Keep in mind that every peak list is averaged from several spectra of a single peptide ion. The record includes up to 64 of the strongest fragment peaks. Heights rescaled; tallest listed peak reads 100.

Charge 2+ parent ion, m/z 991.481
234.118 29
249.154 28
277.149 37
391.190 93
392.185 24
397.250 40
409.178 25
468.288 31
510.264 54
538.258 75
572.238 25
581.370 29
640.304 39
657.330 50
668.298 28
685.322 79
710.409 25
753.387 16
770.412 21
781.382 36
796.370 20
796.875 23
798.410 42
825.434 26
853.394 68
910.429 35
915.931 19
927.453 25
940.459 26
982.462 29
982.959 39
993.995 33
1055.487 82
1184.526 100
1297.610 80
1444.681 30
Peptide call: YLNFFLEDDDELAHIK, probability 0.99
Chemical formula: C92H132N20O29
Calculated mass: 1980.9469 Da
Explained intensity: 90%
Bonds covered: 12 of 15
Stretches of unproven order: Y1-L2, H14-K16
Explained peaks: a2 249.154; b2 277.149; b3 391.190; y3 397.250; int(NFF) 409.178; y4 468.288; a4 510.264; b4 538.258; y5 581.370; y11-H2O^2 640.304; a5 657.330; b5-NH3 668.298; b5 685.322; y6 710.409; a6 770.412; b6-NH3 781.382; y13^2 796.370; y13^2 isotope 796.875; b6 798.410; y7 825.434; y14^2 853.394; b7-NH3 910.429; b7 927.453; y8 940.459; p-H2O^2 982.462; p-NH3^2 982.959; y9 1055.487; y10 1184.526; y11 1297.610; y12 1444.681

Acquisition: Species of origin: Zea mays. Peptides were fragmented with CID.